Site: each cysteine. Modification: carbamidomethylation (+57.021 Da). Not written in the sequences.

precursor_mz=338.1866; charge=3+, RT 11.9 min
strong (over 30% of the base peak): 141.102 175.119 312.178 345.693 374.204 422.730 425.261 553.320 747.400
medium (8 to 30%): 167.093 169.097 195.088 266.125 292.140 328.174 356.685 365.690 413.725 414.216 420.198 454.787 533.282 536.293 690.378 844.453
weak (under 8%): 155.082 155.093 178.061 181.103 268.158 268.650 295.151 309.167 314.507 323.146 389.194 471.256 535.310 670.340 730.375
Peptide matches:
1. APPGHQLHR	0.99
PTMs: none; Molecular formula: C44H69N17O11; Monoisotopic mass: 1011.5362 Da; Backbone bonds with an ion: 8 of 8; Organism: Homo sapiens
Matched peaks:
141.102: a2
155.082: internal PG
167.093: internal GH-CO
169.097: b2
175.119: y1
195.088: internal GH
266.125: internal HQ
268.650: y4-NH3²⁺
292.140: internal PGH
295.151: y2-NH3
312.178: y2
314.507: y8³⁺
323.146: internal GHQ
345.693: y5²⁺
365.690: y6-NH3²⁺
374.204: y6²⁺
389.194: internal PPGH
414.216: y7-NH3²⁺
420.198: internal PGHQ
422.730: y7²⁺
425.261: y3
471.256: y8²⁺
533.282: internal PGHQL
535.310: y4-H2O
536.293: y4-NH3
553.320: y4
670.340: internal PGHQLH
690.378: y5
730.375: y6-NH3
747.400: y6
844.453: y7

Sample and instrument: The sample was obtained from Homo sapiens. Sample conditions: clinical group: histologically normal; time: fetal; material: gut; extract: basic reversed-phase peptide fractionation; method: basic reversed-phase fractionation, LTQ Orbitrap Elite; fraction: 22. The peptide ions were fragmented by HCD.